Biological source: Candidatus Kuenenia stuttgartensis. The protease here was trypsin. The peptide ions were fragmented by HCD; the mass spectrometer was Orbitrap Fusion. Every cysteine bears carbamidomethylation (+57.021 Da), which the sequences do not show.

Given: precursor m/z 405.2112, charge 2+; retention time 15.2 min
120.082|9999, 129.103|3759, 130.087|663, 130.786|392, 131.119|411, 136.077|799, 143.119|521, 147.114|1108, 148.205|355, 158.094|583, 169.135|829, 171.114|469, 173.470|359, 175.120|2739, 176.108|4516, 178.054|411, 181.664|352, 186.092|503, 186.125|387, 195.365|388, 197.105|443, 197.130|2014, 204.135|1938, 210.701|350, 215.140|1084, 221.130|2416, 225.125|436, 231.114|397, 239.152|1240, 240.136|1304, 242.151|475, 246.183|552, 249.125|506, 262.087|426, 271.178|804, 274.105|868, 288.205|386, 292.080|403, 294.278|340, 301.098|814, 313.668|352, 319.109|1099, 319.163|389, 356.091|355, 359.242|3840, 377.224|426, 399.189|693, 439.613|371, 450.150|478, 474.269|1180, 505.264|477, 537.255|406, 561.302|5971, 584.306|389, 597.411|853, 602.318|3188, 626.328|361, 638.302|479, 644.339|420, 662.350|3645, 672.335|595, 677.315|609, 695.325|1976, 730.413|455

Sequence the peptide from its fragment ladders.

Precursor m/z 405.2112 at 2+ works out to 808.408 Da neutral mass.

With water plus a proton (19.018) as the starting point, the y ladder from the C-terminus reads:
y1 175.120: +156.102 = R
y2 288.205: +113.085 = L/I
y3 359.242: +71.037 = A
y4 474.269: +115.027 = D
y5 561.302: +87.033 = S
y6 662.350: +101.048 = T
Intact peptide (MH+) less the final y ion: 147.07 = F

Peptide: FTSDAIR | calculated mass: 808.408 Da. These steps cannot tell L from I.

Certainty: very high, 99%
Peak assignments: 175.120 [y1], 288.205 [y2], 359.242 [y3], 474.269 [y4], 561.302 [y5], 662.350 [y6], 249.125 [b2], 158.094 [y1-NH3], 271.178 [y2-NH3], 644.339 [y6-H2O], 231.114 [b2-H2O], 221.130 [a2], 274.105 [internal SDA], 120.082 [F immonium]